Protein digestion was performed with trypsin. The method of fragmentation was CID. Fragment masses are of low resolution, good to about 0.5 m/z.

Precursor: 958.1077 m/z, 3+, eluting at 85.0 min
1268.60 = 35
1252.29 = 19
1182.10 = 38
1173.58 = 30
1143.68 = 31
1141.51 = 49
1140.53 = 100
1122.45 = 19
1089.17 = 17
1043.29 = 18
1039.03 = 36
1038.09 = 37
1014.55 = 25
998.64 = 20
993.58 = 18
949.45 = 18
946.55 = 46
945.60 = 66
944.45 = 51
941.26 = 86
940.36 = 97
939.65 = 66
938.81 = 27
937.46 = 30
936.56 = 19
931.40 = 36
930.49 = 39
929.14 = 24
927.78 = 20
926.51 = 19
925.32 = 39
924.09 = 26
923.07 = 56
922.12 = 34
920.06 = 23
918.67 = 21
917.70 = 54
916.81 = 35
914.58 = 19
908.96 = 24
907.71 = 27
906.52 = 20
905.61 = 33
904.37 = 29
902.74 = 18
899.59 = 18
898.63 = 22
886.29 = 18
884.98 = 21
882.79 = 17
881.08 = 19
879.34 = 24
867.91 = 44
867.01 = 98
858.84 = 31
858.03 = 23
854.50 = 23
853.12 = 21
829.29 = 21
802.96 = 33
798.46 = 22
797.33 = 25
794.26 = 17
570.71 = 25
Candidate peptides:
1) DRFPFSEFFSDTQQPVFTGESFEK: 90%
Elemental formula: C133H182N30O42
Precursor error: -0.5 ppm
Bonds covered: 10 of 23
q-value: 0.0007
Labelled peaks: y7 797.33, y8 944.45, y9 1043.29, y10 1140.53, y11 1268.60, y23+++ 920.06, b7 879.34, b9 1173.58, b13++ 802.96, b14++ 867.01, b18++ 1089.17, b20++ 1182.10, y10-H2O 1122.45, b14-H2O++ 858.03, y10 isotope 1141.51